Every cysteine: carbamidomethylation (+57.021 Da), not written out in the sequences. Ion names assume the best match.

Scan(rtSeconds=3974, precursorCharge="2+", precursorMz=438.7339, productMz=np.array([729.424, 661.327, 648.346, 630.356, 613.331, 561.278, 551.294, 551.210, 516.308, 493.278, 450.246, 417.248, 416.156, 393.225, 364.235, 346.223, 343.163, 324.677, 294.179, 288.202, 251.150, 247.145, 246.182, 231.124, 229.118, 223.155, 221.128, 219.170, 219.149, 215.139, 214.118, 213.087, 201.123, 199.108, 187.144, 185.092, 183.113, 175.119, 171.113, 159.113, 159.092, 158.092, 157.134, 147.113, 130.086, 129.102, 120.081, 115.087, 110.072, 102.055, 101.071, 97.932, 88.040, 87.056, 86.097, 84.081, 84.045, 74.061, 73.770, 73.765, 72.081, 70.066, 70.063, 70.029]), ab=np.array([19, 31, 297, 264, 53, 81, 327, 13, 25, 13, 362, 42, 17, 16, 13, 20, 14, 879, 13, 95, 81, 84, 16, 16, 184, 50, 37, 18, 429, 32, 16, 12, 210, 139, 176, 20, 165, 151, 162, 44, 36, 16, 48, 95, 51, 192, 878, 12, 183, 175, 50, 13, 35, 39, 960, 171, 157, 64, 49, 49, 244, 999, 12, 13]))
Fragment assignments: y1 = 175.119, y3 = 393.225, y4 = 450.246, y5 = 551.294, y6 = 648.346, y6(2+) = 324.677, b2 = 229.118, y1-17 = 158.092, a2 = 201.123, internal-PT-28 = 171.113, internal-DP-28 = 185.092, internal-PT = 199.108, internal-DP = 213.087, imm P = 70.066, imm T = 74.061, imm L/I = 86.097, imm D = 88.040, imm F = 120.081
Suggested sequence: LDPTGAFR
Estimated confidence: confident, 98%
Alternatives: none found
Formula: C39H61N11O12
Precursor mass error: +3.6 ppm
Cleavages seen: 5 of 7
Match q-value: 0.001
Observed mass: 875.453 Da

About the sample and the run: Sampled organism(s): Nematostella vectensis. The proteins had been digested by trypsin. Instrument: Q Exactive; fragmentation: HCD.